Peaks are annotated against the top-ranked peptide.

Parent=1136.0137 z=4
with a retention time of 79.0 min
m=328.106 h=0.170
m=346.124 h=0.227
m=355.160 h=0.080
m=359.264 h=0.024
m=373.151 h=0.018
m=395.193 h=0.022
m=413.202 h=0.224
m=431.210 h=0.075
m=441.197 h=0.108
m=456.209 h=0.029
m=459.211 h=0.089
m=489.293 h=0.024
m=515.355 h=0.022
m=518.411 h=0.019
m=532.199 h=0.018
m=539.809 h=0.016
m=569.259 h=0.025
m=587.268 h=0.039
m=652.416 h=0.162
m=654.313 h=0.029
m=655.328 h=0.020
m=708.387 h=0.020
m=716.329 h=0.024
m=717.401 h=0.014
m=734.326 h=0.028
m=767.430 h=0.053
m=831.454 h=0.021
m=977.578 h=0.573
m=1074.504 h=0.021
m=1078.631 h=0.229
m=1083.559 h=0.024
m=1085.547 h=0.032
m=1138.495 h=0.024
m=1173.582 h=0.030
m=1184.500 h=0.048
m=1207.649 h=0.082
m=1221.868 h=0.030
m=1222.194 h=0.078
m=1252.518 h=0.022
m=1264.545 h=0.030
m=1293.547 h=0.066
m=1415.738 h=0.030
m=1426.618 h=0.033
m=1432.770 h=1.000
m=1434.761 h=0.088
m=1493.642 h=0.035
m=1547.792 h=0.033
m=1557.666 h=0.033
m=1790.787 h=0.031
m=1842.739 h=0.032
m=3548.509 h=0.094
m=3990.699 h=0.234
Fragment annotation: 346.124 [b3]; 355.160 [int(PQE)]; 359.264 [y3]; 413.202 [int(SLDP)]; 431.210 [a4]; 441.197 [b4-H2O]; 456.209 [int(PQET)]; 459.211 [b4]; 489.293 [y9^2]; 515.355 [y5]; 539.809 [y10^2]; 569.259 [b5-H2O]; 587.268 [b5]; 652.416 [y6]; 708.387 [y13-NH3^2]; 716.329 [b6-H2O]; 734.326 [b6]; 767.430 [y7]; 977.578 [y9]; 1078.631 [y10]; 1085.547 [y20^2]; 1207.649 [y11]; 1415.738 [y13-NH3]; 1432.770 [y13]; 1547.792 [y14]
Peptide candidates: {"ETDIQFNDNGDQYDMADYHVFSTSSLDPQETPIDHGVVLK": 0.90}
Molecular formula: C197H290N50O72S
Calculated monoisotopic mass: 4540.0289 Da
Share of listed intensity explained: 72%
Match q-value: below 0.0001
Measured neutral mass: 4540.026 Da
Order taken from the database: E1-D3, N7-V20, F21-L26, P28-Q29, P32-I33, G36-V37, V38-K40

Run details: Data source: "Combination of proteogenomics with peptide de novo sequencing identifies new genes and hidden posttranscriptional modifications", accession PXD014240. Biological source: Sordaria macrospora. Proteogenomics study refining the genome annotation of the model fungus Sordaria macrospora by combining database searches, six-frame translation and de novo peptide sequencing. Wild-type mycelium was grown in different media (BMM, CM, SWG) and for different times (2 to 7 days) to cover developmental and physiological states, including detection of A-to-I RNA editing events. Sample details: strain: R19027 (wild type); genotype: wild type; genome: PRJNA391581; material: mycelium; time: 7 days; medium: BMM liquid medium; method: trypsin digestion, pH 8. The digesting enzyme was trypsin.